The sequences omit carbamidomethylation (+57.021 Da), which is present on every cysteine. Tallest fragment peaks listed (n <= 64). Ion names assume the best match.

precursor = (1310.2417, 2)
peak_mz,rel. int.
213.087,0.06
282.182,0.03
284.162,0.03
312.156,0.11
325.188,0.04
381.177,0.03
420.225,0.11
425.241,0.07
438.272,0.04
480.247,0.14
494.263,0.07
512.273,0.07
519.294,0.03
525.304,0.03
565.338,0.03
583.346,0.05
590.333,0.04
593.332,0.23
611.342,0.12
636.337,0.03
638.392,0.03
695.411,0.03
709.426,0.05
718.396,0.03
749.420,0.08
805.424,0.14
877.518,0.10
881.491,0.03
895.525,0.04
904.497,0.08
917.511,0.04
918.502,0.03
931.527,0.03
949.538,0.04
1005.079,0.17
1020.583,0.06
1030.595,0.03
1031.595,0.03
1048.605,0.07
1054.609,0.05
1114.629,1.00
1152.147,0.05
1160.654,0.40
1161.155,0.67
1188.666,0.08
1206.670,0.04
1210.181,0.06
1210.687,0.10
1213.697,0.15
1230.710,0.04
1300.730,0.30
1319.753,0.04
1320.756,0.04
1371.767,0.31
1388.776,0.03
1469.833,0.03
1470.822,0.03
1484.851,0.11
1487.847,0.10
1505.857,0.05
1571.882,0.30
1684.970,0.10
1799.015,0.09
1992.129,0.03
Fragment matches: 213.09: PD internal, 282.18: b3-H2O, 284.16: SVP internal, 312.16: VPD internal, 325.19: PLN internal, 420.23: y3, 425.24: DVPL internal, 438.27: PLNL internal, 494.26: b5-H2O, 512.27: b5, 519.29: y4, 525.30: PLNLS internal, 583.35: a6, 590.33: y5, 593.33: b6-H2O, 611.34: b6, 636.34: PDVPLN internal, 638.39: PLNLSL internal, 718.40: y6, 805.42: y7, 904.50: y8, 917.51: b9-H2O, 918.50: b9-NH3, 1005.08: y19^2+, 1030.60: b10-H2O, 1031.60: b10-H2O M+1, 1048.61: b10, 1054.61: y20^2+, 1114.63: y10, 1152.15: y22-NH3^2+, 1160.65: y22^2+, 1161.16: y22^2+ M+1, 1210.18: y23^2+, 1210.69: y23^2+ M+1, 1213.70: y11, 1230.71: b12-H2O, 1300.73: y12, 1319.75: b13, 1320.76: b13 M+1, 1371.77: y13, 1388.78: b14-H2O, 1484.85: y14, 1487.85: b15-H2O, 1505.86: b15, 1571.88: y15, 1684.97: y16, 1799.02: y17, 1992.13: y19-NH3
Proposed sequence: LSVPDVPLNLSLASVPIVSQAVWSK [high]
Modifications: none; Calculated mass: 2618.4683 Da; Share of listed intensity explained: 87%; Backbone bonds with an ion: 18 of 24; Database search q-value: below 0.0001; Protein match: Oligopeptide-binding protein AppA (appA2, A0A0D8FSY8); Protein's organism: Ferrimicrobium acidiphilum; Order not fixed by the main ion series: L1-S2, P4-D5, P7-L8, P16-I17, W23-K25

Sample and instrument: Sample: Ferrimicrobium acidiphilum DSM 19497. Recorded for this sample: strain: DSM 19497; material: cells. enzyme=trypsin. Instrument: Orbitrap Fusion; fragmentation: HCD.